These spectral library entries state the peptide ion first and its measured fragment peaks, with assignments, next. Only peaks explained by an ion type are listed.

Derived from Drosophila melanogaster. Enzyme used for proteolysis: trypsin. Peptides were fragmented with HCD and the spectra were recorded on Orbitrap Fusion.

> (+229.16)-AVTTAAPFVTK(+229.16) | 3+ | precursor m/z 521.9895
120.0808(10)(F immonium) 169.0971(2)(internal AP) 217.1333(42)(internal PF-CO) 230.1700(20)(intact tag) 245.1281(29)(internal PF) 273.2121(3)(a1) 301.2069(12)(b1) 316.1649(1)(internal APF)
344.1964(5)(internal PFV) 372.2803(4)(a2) 376.2752(36)(y1) 400.2753(17)(b2) 410.7596(6)(y5^2+) 459.3121(3)(y2-H2O) 473.3281(2)(a3) 477.3227(100)(y2)
483.3122(4)(b3-H2O) 501.3229(15)(b3) 558.3807(4)(y3-H2O) 574.3757(5)(a4) 576.3912(72)(y3) 584.3599(31)(b4-H2O) 602.3705(48)(b4) 645.4127(12)(a5)
655.3971(17)(b5-H2O) 673.4075(86)(b5) 705.4495(2)(y4-H2O) 716.4498(7)(a6) 723.4598(38)(y4) 726.4342(3)(b6-H2O) 744.4448(79)(b6) 802.5015(1)(y5-H2O)
820.5126(26)(y5) 960.5710(1)(a8) 988.5659(4)(b8)
Match confidence: 0.99

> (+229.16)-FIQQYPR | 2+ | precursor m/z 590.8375
120.0806(12)(F immonium) 136.0755(39)(Y immonium) 158.0921(11)(y1-NH3) 175.1187(30)(y1) 230.1697(100)(intact tag) 255.1445(62)(y2-NH3) 272.1710(26)(y2) 349.2428(18)(a1)
370.2075(7)(internal IQQ) 377.2375(43)(b1) 418.2075(13)(y3-NH3) 435.2338(10)(y3) 462.3266(8)(a2) 490.3214(49)(b2) 563.2924(9)(y4) 618.3798(67)(b3)
691.3508(19)(y5) 718.4434(21)(a4) 746.4382(80)(b4) 804.4348(33)(y6) 881.5067(15)(a5) 909.5015(23)(b5)
Match confidence: 0.99

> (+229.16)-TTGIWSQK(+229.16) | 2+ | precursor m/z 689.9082
159.0914(4)(W immonium) 216.0974(3)(internal SQ) 230.1698(100)(intact tag) 303.2223(12)(a1) 331.2171(20)(b1) 376.2748(52)(y1) 404.2696(5)(a2) 432.2646(10)(b2)
487.3069(4)(y2-NH3) 489.2860(32)(b3) 504.3333(17)(y2) 574.3751(22)(a4) 591.3653(37)(y3) 602.3701(38)(b4) 680.9000(9)(p-H2O^2+) 760.4537(7)(a5)
777.4443(44)(y4) 788.4491(20)(b5) 875.4811(13)(b6) 890.5273(6)(y5) 947.5498(16)(y6) 975.5478(4)(a7) 985.5291(3)(b7-H2O) 1003.5417(8)(b7)
1048.5968(18)(y7)
Match confidence: 0.99

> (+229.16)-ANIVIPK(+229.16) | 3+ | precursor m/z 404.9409
230.1706(27)(intact tag) 237.1683(18)(y2^2+) 273.2129(4)(a1) 301.2078(15)(b1) 359.2500(1)(y1-NH3) 376.2763(49)(y1) 387.2560(10)(a2) 415.2507(100)(b2)
473.3293(94)(y2) 500.3405(59)(a3) 528.3355(87)(b3) 586.4147(5)(y3) 599.4101(6)(a4) 627.4049(26)(b4)
Match confidence: 0.99